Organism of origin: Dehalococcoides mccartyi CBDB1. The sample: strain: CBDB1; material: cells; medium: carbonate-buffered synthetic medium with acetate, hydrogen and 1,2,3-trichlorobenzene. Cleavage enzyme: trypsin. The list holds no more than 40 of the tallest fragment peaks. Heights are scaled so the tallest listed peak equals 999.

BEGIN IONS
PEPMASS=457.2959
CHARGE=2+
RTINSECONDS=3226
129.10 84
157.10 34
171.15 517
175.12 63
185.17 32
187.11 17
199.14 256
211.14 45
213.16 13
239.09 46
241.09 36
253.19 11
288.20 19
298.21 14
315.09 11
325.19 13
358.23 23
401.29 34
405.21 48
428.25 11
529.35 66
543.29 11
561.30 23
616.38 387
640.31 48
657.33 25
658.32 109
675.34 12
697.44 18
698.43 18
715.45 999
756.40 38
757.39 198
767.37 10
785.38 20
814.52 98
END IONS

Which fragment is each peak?
- 175.12: y1
- 288.20: y2
- 401.29: y3
- 529.35: y4
- 616.38: y5
- 715.45: y6
- 358.23: y6^2+
- 814.52: y7
- 199.14: b2
- 298.21: b3
- 697.44: y6-H2O
- 698.43: y6-NH3
- 171.15: a2
- 187.11: internal VS
- 428.25: internal VSQL

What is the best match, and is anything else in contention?
- VVVSQLLR (99%)